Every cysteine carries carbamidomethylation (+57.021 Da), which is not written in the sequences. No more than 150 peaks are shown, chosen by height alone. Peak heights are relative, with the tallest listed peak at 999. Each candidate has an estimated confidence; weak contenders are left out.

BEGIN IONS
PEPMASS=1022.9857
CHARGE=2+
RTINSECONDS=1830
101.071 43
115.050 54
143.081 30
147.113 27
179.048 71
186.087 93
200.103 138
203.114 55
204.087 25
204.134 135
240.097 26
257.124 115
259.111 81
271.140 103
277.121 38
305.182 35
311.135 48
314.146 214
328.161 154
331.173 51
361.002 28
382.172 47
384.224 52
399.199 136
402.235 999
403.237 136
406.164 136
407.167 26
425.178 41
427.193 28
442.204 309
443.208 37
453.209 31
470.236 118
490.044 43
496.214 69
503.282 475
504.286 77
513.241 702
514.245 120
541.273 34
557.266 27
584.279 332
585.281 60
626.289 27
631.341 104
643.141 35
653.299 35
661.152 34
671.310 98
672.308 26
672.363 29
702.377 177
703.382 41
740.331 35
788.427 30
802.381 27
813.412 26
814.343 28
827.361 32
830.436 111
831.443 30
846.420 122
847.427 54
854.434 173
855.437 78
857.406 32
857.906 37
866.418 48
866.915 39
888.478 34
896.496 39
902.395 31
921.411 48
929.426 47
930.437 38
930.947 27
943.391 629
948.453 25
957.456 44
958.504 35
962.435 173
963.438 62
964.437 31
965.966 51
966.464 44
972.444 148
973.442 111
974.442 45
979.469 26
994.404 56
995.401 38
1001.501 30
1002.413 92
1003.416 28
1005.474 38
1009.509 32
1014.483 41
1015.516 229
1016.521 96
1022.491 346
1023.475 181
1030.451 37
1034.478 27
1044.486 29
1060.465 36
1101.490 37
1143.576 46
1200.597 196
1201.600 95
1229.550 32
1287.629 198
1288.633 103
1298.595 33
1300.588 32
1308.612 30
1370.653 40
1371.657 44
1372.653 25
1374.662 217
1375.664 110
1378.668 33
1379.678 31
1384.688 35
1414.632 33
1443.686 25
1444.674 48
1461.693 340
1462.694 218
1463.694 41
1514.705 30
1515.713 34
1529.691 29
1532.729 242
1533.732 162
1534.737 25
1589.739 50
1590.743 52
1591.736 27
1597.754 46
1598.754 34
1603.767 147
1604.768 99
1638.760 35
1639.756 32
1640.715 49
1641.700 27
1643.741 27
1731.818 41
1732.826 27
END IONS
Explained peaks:
mz,ion
147.113,y1
204.134,y2
305.182,y3
402.235,y4
503.282,y5
631.341,y6
702.377,y7
830.436,y8
1015.516,y10
1143.576,y11
1200.597,y12
1287.629,y13
1374.662,y14
1461.693,y15
1532.729,y16
1603.767,y17
802.381,y17²⁺
1731.818,y18
866.418,y18²⁺
965.966,y20²⁺
115.050,b1
186.087,b2
314.146,b3
442.204,b4
513.241,b5
584.279,b6
671.310,b7
902.395,b10
1030.451,b11
1414.632,b15
1643.741,b17
384.224,y4-H2O
813.412,y8-NH3
1443.686,y15-H2O
1444.674,y15-NH3
1515.713,y16-NH3
857.406,y18-H2O²⁺
857.906,y18-NH3²⁺
957.456,y20-NH3²⁺
425.178,b4-NH3
496.214,b5-NH3
653.299,b7-H2O
740.331,b8-H2O
827.361,b9-H2O
143.081,int(AA)
200.103,int(AQ)
257.124,int(QQ)
271.140,int(QAA)
328.161,int(AQQ)
399.199,int(AQQA)
101.071,imm(Q)
403.237,y4 iso1
443.208,b4 iso1
504.286,y5 iso1
514.245,b5 iso1
585.281,b6 iso1
672.308,b7 iso1
703.382,y7 iso1
831.443,y8 iso1
866.915,y18²⁺ iso1
966.464,y20²⁺ iso1
1016.521,y10 iso1
1201.600,y12 iso1
1288.633,y13 iso1
1375.664,y14 iso1
1462.694,y15 iso1
1463.694,y15 iso2
1533.732,y16 iso1
1534.737,y16 iso2
1604.768,y17 iso1
1732.826,y18 iso1
Top hit: [Carbamyl]-AAQQAASSSGQGQQAQTPTGK (99%)
Mods: carbamylation on the N-terminus | Chemical formula: C80H133N29O34 | Precursor error: -0.1 ppm

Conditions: Source species: Homo sapiens. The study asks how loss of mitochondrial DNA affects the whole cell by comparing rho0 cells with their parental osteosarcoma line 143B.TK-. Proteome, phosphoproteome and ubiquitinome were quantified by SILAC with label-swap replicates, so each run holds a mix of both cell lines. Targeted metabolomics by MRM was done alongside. Sample conditions: material: cells; strain: 143B.TK- and its rho0 derivative (mixed); method: SILAC labelling, Q Exactive; silac mix: rho0 cells versus parental 143B.TK- cells. Digestion: trypsin. Tandem mass spectra were obtained by HCD.